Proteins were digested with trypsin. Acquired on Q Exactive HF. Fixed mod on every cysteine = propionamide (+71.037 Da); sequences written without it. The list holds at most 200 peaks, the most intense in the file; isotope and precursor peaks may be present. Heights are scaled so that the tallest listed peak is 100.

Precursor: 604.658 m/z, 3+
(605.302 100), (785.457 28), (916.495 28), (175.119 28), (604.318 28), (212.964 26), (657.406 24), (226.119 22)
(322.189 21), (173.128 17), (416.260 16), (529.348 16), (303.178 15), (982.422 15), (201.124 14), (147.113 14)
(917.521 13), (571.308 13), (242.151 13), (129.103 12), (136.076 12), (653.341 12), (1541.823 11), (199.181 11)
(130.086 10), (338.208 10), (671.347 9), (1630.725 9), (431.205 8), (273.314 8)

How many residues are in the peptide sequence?
Peptide length = 15 residues.

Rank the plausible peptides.
QLIMANPQMQQLIQR (99%)

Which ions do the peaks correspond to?
175.119 -> y1; 226.119 -> int PQ; 242.151 -> b2; 303.178 -> y2; 338.208 -> b3-NH3; 416.260 -> y3; 529.348 -> y4; 571.308 -> y9 2+; 653.341 -> b6-H2O; 657.406 -> y5; 671.347 -> b6; 785.457 -> y6; 916.495 -> y7

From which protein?
Retina ubiquilin (UBQLN1, Q95M59), residues 207 to 221 (other genes whose proteins hold it: 1).